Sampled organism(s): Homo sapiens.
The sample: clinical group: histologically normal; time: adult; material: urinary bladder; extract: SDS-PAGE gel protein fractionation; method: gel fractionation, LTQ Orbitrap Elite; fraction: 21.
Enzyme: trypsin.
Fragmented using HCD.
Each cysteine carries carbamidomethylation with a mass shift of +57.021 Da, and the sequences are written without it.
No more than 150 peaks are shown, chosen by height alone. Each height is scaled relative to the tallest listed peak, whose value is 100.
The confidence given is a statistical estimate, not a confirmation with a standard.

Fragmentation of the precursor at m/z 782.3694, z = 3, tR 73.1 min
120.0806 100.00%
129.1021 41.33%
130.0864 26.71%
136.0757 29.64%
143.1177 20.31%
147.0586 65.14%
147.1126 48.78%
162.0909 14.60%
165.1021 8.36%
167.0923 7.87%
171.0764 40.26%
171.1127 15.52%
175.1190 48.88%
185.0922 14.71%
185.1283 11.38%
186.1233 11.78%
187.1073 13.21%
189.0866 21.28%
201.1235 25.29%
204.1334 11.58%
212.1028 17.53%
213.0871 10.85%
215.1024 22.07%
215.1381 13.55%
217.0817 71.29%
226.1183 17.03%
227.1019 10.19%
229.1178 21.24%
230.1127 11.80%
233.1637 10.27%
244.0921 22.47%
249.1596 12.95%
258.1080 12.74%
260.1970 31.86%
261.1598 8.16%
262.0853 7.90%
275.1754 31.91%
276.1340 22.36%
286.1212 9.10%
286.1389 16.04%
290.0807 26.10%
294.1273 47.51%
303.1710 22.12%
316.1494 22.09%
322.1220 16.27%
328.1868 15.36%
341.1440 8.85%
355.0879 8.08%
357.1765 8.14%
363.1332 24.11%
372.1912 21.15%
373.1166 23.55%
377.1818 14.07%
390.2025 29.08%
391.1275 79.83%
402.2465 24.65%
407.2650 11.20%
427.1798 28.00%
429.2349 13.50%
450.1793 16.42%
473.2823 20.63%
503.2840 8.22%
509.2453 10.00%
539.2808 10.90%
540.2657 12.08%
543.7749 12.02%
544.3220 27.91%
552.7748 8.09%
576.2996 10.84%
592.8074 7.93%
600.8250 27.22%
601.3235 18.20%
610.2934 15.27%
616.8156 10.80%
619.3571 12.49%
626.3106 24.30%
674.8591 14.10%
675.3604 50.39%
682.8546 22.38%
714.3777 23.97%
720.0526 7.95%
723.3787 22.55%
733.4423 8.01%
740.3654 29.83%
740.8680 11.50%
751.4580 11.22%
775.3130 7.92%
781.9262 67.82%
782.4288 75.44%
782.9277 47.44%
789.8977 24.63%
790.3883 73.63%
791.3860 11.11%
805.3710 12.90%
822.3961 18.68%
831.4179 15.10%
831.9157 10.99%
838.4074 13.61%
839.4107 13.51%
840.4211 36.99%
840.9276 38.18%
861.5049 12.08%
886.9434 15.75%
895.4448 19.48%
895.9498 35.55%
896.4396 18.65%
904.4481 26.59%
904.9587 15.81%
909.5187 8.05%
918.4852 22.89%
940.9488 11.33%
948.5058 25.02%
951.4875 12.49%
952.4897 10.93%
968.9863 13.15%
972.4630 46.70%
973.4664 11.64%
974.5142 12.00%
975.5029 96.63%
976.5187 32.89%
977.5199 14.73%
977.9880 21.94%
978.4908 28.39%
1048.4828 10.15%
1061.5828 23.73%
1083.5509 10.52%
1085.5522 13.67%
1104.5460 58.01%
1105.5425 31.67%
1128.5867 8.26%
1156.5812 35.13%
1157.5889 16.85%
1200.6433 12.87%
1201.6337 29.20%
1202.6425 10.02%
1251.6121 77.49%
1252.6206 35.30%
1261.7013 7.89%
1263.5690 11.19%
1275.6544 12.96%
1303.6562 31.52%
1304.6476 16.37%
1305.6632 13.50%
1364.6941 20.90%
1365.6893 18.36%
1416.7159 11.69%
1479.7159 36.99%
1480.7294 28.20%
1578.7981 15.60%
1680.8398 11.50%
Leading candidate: (+43.01)-TDMFQTVDLFEGKDMAAVQR
Confidence in the match: 99%
Competing matches: n/a
Mods: carbamylation on the N-terminus; Molecular formula: C100H157N27O34S2; Theoretical neutral mass: 2344.0828 Da; Precursor mass error: +1.5 ppm; Share of listed intensity explained: 47%; Protein: Transgelin (TAGLN, Q01995); Observed mass: 2344.086 Da
Peaks accounted for: {"120.0806": "immonium F", "143.1177": "int AV-28", "171.1127": "int AV", "175.1190": "y1", "186.1233": "int GK", "187.1073": "int VD-28", "201.1235": "int TV", "212.1028": "int QT-18", "215.1024": "int VD", "229.1178": "int DL", "230.1127": "int QT", "233.1637": "int LF-28", "261.1598": "int LF", "276.1340": "int FQ", "316.1494": "int TVD", "328.1868": "int VDL", "363.1332": "a3", "372.1912": "int LFE-18", "373.1166": "b3-18", "377.1818": "int FQT", "390.2025": "int LFE", "391.1275": "b3", "402.2465": "y3", "429.2349": "int TVDL", "473.2823": "y4", "543.7749": "y10-18^2", "544.3220": "y5", "552.7748": "y10^2", "626.3106": "y11^2", "675.3604": "y6", "682.8546": "y12^2", "740.3654": "y13^2", "740.8680": "y13^2 M+1", "789.8977": "y14^2", "790.3883": "y7", "791.3860": "y7 M+1", "831.4179": "y15-18^2", "831.9157": "y15-18^2 M+1", "840.4211": "y15^2", "840.9276": "y15^2 M+1", "895.4448": "y16-18^2", "895.9498": "y16-17^2", "904.4481": "y16^2", "918.4852": "y8", "968.9863": "y17-18^2", "975.5029": "y9", "977.9880": "y17^2", "978.4908": "y17^2 M+1", "1104.5460": "y10", "1105.5425": "y10 M+1", "1251.6121": "y11", "1252.6206": "y11 M+1", "1364.6941": "y12", "1365.6893": "y12 M+1", "1479.7159": "y13", "1480.7294": "y13 M+1", "1578.7981": "y14"}